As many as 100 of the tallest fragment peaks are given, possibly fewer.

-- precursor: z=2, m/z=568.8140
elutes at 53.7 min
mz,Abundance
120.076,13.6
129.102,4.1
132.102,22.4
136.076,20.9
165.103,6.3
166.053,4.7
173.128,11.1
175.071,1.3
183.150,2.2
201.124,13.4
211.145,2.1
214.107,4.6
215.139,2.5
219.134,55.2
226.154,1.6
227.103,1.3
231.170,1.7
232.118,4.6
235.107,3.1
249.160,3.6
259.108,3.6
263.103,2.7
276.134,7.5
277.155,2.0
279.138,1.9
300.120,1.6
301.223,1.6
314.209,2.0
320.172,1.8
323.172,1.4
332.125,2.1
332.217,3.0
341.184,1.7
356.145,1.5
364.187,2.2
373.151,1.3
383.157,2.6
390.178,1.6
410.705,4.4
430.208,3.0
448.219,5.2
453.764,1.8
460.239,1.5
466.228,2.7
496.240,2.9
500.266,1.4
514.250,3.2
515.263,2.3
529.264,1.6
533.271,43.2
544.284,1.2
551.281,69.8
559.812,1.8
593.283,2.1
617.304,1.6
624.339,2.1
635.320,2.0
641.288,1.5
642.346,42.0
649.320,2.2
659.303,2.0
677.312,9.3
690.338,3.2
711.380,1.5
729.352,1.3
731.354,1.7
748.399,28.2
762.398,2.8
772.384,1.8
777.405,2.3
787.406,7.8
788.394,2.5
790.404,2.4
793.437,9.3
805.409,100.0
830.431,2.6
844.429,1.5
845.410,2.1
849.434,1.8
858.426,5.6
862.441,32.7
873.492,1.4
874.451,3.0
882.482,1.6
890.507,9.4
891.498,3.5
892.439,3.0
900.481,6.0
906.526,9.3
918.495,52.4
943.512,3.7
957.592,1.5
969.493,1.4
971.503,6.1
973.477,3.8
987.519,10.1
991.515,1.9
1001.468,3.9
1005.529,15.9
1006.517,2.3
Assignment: KPDSTLYLSL
Chance of being right: 0.99
Alternative assignments: none
Error: +0.8 ppm; Explained intensity: 49%; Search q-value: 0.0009; Protein: Integrator complex subunit 1 (INTS1, Q8N201); Precursor neutral mass: 1135.613 Da
What each peak is: {"y1": 132.102, "imm Y": 136.076, "y2-H2O": 201.124, "int TL": 215.139, "y2": 219.134, "b2": 226.154, "int LY-CO": 249.160, "int LY": 277.155, "int PDS": 300.120, "y3-H2O": 314.209, "b3-H2O": 323.172, "y3": 332.217, "b3": 341.184, "int YLS": 364.187, "int PDSTL": 514.250, "b5": 529.264, "parent-H2O 2+": 559.812, "b6-H2O": 624.339, "b6": 642.346, "int PDSTLY": 677.312, "b7-H2O": 787.406, "b7-NH3": 788.394, "b7": 805.409, "b8-H2O": 900.481, "b8": 918.495, "b9-H2O": 987.519, "b9": 1005.529}

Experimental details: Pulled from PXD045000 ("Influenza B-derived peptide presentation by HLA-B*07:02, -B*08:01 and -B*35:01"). organism=Homo sapiens. Sample conditions: strain: C1R.B*07:02; material: B-lymphoblastoid cells; genotype: transfected with HLA-B*07:02; treatment: uninfected; extract: HLA class I peptides immunopurified with W6/32 antibody; fraction: pool 4. Was there a digestion step? No, the peptides were measured without protease treatment. MS used: Q Exactive.